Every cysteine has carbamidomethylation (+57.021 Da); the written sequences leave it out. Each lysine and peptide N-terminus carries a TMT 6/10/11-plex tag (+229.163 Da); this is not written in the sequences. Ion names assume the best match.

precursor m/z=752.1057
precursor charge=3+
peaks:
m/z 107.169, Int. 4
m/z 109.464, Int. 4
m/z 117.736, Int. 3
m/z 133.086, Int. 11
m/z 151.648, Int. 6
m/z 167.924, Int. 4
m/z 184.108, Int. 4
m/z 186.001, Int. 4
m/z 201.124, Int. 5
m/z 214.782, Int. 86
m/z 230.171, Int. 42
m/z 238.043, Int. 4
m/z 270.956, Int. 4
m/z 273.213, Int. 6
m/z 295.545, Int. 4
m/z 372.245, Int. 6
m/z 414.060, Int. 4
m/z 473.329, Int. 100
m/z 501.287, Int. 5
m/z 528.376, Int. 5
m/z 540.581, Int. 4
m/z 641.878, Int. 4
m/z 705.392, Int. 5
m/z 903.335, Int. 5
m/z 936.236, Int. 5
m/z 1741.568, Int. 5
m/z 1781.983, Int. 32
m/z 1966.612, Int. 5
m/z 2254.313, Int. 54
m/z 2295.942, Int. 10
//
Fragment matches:
473.329  y2
372.245  b2
501.287  b3
1781.983  b14
273.213  a1
2254.313  prec
230.171  tag ion
Peptide: AAELAKGQGPGEVDPK (weak, 60%)
Neutral mass: 2253.295 Da

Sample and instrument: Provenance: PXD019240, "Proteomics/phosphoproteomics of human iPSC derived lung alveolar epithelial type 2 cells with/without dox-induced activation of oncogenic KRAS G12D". The sample was sourced from Homo sapiens. Sample conditions: strain: iPSC line with NKX2-1 GFP and SFTPC tdTomato reporters; material: iPSC-derived alveolar epithelial type 2 cells; genotype: doxycycline-inducible KRAS G12D in AAVS1; extract: whole proteome; tmt mix: doxycycline vs vehicle. The digest was prepared with trypsin. The mass spectrometer was Q Exactive HF-X. The software merged each recognised isotope cluster into one peak at charge 1.